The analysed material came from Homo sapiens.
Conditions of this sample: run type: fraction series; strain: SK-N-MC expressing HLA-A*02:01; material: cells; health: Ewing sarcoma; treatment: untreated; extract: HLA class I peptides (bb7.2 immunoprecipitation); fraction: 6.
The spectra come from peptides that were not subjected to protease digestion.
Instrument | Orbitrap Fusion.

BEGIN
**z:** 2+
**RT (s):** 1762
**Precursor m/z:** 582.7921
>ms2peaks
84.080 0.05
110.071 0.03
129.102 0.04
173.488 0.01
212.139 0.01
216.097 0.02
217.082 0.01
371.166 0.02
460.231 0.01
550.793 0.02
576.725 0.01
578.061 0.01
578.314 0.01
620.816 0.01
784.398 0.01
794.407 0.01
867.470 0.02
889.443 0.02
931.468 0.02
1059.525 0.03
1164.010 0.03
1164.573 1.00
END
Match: KM[+15.9949]LEYLHQS
Assignment confidence: very likely
Modifications: oxidation on M2
Monoisotopic mass: 1163.5645 Da
Matched intensity: 88%
Bonds covered: 4 of 8
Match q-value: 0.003
Protein match: AP-4 complex subunit epsilon-1 (AP4E1, Q9UPM8)
Species: Homo sapiens
Neutral mass: 1163.570 Da
Stretches of unproven order: K1-M2, L3-L6
Annotation: [(371.166, "y(3)"), (889.443, "y(7)"), (794.407, "b(6)"), (931.468, "b(7)"), (1059.525, "b(8)"), (216.097, "y(2)-H2O"), (217.082, "y(2)-NH3"), (212.139, "b(2)-CH4SO"), (867.470, "b(7)-CH4SO"), (1164.573, "prec"), (84.080, "imm K-NH3"), (110.071, "imm H")]